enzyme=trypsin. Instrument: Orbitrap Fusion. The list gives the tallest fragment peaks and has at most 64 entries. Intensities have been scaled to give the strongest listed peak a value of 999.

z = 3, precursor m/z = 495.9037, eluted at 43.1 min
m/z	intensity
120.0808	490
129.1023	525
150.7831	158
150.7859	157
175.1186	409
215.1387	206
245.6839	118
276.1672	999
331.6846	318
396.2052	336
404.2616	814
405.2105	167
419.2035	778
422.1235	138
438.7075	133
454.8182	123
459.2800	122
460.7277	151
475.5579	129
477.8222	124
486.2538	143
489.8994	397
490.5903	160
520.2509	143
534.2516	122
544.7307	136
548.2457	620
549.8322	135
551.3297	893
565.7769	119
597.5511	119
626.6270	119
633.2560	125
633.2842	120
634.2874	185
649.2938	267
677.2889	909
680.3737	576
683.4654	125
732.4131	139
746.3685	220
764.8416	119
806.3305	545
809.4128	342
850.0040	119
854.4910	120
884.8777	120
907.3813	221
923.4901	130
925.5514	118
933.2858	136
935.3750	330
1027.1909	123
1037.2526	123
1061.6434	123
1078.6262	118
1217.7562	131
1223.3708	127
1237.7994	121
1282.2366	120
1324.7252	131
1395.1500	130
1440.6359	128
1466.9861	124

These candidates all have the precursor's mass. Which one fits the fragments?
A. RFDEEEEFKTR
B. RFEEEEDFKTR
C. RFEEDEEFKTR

A

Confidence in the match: almost certain, 99%
Ion assignments:
| m/z | ion |
|---|---|
| 120.0808 | immonium F |
| 175.1186 | y1+ |
| 276.1672 | y2+ |
| 331.6846 | y5-H2O++ |
| 396.2052 | y6-H2O++ |
| 404.2616 | y3+ |
| 405.2105 | y6++ |
| 419.2035 | b3+ |
| 460.7277 | y7-H2O++ |
| 489.8994 | precursor-H2O+++ |
| 520.2509 | a4+ |
| 534.2516 | y8++ |
| 548.2457 | b4+ |
| 551.3297 | y4+ |
| 649.2938 | a5+ |
| 677.2889 | b5+ |
| 680.3737 | y5+ |
| 806.3305 | b6+ |
| 809.4128 | y6+ |
| 907.3813 | a7+ |
| 935.3750 | b7+ |